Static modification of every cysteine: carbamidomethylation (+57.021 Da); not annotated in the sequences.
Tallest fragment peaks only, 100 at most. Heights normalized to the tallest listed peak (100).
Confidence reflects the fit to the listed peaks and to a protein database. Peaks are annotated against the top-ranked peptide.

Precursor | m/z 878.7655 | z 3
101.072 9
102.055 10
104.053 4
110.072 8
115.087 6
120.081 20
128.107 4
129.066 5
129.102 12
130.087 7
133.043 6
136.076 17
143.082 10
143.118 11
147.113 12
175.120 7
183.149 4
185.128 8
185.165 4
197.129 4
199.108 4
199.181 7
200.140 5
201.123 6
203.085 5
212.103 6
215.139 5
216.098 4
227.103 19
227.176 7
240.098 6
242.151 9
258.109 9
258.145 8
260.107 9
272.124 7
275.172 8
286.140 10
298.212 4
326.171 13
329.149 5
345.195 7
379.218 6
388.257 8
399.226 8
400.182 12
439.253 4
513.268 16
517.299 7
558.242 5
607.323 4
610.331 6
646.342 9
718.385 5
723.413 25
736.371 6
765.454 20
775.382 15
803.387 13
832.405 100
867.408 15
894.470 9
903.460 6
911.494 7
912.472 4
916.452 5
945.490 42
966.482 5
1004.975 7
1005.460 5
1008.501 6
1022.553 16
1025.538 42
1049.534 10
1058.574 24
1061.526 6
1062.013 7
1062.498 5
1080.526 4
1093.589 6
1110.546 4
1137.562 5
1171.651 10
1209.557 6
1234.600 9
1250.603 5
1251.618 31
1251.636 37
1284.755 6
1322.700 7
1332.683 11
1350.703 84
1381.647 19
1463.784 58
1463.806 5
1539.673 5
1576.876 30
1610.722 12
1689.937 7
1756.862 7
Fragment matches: 379.22 y3+ +HSK[+8.0142]; 607.32 y5+ +DI; 736.37 y6+ +E; 867.41 y7+ +M; 966.48 y8+ +V; 1080.53 y9+ +N; 1209.56 y10+ +E; 1539.67 y13+ +NDT; 1610.72 y14+ +A; 1004.98 y18++; 1061.53 y19++ +L; 143.08 b2+ +AA; 272.12 b3+ +E; 400.18 b4+ +Q; 513.27 b5+ +I; 911.49 b9+; 115.09 a2+; 101.07 immonium Q; 102.06 immonium E; 104.05 immonium M; 110.07 immonium H
Sequence: AAEQILGDLIANDTENVMEDIHSK[+8.0142]
ID confidence: 0.90
PTMs: a heavy SILAC label on K24
Monoisotopic mass: 2633.2734 Da
Intensity explained: 14%
Cleavages seen: 15 of 23
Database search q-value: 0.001
Neutral mass: 2633.275 Da
Residues whose order the peaks leave open: G7-L9, N12-T14, D20-I21, H22-K24

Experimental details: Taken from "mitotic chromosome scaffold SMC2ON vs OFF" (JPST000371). The sample was obtained from Gallus gallus. The study compares the protein composition of mitotic chromosome scaffolds from chicken cells with the condensin subunit SMC2 switched on or off. It uses SILAC labelling so that both conditions are mixed and quantified within the same runs. Experimental condition: material: mitotic chromosome scaffold; silac mix: SMC2 on versus SMC2 off. Proteins were proteolysed with trypsin. Source instrument: LTQ Orbitrap Velos.